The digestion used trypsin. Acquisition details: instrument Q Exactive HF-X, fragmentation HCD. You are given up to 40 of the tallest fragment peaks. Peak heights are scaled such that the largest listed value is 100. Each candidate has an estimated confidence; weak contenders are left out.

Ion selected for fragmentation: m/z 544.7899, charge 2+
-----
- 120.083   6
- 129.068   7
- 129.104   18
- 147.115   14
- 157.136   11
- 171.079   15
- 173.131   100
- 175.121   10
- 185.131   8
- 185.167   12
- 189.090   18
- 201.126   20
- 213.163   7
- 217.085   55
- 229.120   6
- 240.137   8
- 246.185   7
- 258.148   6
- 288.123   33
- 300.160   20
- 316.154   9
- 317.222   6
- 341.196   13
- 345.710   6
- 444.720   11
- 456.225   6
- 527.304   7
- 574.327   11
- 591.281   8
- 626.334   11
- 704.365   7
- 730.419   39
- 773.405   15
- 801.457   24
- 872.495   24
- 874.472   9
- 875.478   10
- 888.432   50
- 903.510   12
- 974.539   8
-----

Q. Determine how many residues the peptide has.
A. 11 residues long.

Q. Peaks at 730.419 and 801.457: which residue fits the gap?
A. Peak-to-peak difference 71.038; matches alanine (A), residue mass 71.037.

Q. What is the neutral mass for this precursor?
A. 1087.565 Da, obtained as 2 × (m/z − 1.00728).

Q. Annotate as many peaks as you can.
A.
217.085: b2
730.419: y7
288.123: b3
801.457: y8
872.495: y9
201.126: y2-17
189.090: a2
129.104: y1-18
147.115: y1
574.327: y5

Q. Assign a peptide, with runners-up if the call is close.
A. TDAAGVNELAK
ID confidence: very high, 99%

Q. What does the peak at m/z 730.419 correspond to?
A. Ion y7 is the peak at m/z 730.419: the last 7 residues (GVNELAK), charge 1+.

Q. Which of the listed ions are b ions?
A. b2 and b3.

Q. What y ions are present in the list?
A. y1, y5, y7, y8 and y9.

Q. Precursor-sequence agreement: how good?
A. From the calculated m/z, 544.7828, an error of +13.1 ppm follows.